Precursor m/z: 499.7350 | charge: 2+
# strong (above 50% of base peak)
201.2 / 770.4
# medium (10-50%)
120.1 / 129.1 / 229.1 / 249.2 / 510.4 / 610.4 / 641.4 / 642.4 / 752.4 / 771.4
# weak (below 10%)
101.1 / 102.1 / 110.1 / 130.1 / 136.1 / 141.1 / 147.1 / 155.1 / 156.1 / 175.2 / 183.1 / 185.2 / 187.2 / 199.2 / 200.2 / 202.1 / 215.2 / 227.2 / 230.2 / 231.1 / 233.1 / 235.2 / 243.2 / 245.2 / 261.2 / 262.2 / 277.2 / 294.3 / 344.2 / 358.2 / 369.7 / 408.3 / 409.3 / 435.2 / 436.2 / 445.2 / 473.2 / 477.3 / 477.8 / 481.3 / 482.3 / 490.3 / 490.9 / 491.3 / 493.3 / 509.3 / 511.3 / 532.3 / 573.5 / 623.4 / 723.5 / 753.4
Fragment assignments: 175.2 is y1; 262.2 is y2; 409.3 is y3; 510.4 is y4; 641.4 is y5; 770.4 is y6; 229.1 is b2; 358.2 is b3; 245.2 is y2-NH3; 493.3 is y4-NH3; 623.4 is y5-H2O; 752.4 is y6-H2O; 201.2 is a2; 490.9 is parent-H2O 2+; 120.1 is imm(F); 511.3 is y4 iso1; 642.4 is y5 iso1; 771.4 is y6 iso1
Likeliest peptide: DIEMTFSR, probability 99%
Calculated mass: 997.4539 Da
Precursor error: +1.6 ppm
Matched intensity: 58%
Cleavages seen: 6 of 7
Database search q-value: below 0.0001
From protein: PUA domain containing protein (Nmar_1603, A9A621)
Organism: Nitrosopumilus maritimus
Observed mass: 997.455 Da
Order taken from the database: D1-I2

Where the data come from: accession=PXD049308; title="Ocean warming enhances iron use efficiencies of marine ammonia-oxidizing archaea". The sample material stems from Nitrosopumilus maritimus SCM1. Conditions of this sample: strain: SCM1; material: whole cells; medium: trace metal clean medium with 1 mM ammonia. Proteins were cut into peptides with trypsin. The instrument was Orbitrap Fusion. Fragment m/z values are accurate only to about 0.5.